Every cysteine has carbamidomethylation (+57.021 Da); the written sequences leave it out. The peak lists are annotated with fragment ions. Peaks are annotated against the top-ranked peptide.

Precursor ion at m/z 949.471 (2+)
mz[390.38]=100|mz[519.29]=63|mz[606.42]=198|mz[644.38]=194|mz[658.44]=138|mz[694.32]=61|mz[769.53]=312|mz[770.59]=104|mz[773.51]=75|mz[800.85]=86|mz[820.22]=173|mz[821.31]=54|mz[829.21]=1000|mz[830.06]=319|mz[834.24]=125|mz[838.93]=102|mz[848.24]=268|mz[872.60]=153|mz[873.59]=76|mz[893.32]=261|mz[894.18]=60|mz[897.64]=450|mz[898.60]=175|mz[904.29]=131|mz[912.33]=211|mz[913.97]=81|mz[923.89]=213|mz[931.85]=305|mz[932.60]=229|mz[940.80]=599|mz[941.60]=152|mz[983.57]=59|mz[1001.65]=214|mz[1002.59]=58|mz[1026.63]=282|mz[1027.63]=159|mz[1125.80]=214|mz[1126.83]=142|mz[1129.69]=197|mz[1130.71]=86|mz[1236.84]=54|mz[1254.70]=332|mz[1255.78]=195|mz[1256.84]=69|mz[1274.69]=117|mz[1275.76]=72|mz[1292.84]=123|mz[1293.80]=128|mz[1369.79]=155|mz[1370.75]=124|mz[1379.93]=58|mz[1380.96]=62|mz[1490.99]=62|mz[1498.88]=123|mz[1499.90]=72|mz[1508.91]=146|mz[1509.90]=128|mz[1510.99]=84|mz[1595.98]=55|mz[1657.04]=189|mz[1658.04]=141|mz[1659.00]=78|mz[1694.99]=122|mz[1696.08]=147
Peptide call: none found

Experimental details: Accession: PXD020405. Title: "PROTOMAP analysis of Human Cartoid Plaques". The sample derives from Homo sapiens. Conditions of this sample: material: carotid atherosclerotic plaque tissue; clinical group: carotid atherosclerosis; method: SDS-PAGE in-gel tryptic digest, label-free LC-MS/MS; fraction: gel band 14. Proteins were digested with trypsin. Precursors were fragmented using CID. Fragment masses are of low resolution, good to about 0.5 m/z.